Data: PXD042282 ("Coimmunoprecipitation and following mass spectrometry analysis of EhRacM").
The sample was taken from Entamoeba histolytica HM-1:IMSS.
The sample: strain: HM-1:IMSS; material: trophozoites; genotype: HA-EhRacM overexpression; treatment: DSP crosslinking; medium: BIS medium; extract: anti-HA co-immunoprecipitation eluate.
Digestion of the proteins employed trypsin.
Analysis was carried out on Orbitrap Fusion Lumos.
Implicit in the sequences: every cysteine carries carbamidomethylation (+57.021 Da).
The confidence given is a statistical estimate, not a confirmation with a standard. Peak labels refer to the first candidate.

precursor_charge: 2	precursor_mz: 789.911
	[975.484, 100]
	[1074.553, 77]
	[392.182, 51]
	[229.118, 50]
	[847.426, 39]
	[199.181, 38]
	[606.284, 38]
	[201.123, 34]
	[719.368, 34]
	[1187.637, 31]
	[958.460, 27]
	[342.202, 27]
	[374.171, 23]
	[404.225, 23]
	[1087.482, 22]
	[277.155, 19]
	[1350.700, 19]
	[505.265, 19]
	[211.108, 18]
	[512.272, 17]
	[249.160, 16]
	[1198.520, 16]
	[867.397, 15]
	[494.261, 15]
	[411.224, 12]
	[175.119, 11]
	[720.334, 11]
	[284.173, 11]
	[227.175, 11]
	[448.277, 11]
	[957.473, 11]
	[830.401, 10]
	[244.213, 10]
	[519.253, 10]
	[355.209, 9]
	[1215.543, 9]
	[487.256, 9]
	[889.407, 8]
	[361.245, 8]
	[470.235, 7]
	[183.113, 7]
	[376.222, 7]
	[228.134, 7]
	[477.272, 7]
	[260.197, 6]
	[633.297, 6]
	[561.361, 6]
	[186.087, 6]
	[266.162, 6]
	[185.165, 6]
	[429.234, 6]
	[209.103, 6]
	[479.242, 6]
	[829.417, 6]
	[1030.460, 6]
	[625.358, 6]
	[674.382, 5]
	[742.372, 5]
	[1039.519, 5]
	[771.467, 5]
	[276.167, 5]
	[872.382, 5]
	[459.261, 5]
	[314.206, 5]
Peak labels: 175.119 -> y1; 201.123 -> a2; 211.108 -> b2-H2O; 228.134 -> int. VQ; 229.118 -> b2; 249.160 -> int. YL-CO; 276.167 -> y2; 277.155 -> int. YL; 374.171 -> b3-H2O; 376.222 -> int. VYL; 392.182 -> b3; 404.225 -> y3; 477.272 -> a4; 479.242 -> y8-H2O^2; 487.256 -> b4-H2O; 505.265 -> b4; 519.253 -> y4; 606.284 -> y5; 719.368 -> y6; 829.417 -> y7-H2O; 830.401 -> y7-NH3; 847.426 -> y7; 957.473 -> y8-H2O; 958.460 -> y8-NH3; 975.484 -> y8; 1074.553 -> y9; 1187.637 -> y10; 1350.700 -> y11
Rank 1: EVYLVQQLSDQTR
Reliability: 0.99
Could also be: none
Modified residues: none | Formula: C68H111N19O24 | Calculated mass: 1577.8049 Da | Matched intensity: 66% | Bonds covered: 11 of 12 | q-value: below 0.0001
Probably co-isolated: IIGQNTDM[Oxidation]YVQGYFSYDAHK, 3+, precursor 789.36. Ions: 227.175 -> b2; 284.173 -> y2; 355.209 -> y3; 470.235 -> y4; 633.297 -> y5; 720.334 -> y6; 742.372 -> b7; 867.397 -> y7; 889.407 -> b8; 1030.460 -> y8; 1087.482 -> y9; 1215.543 -> y10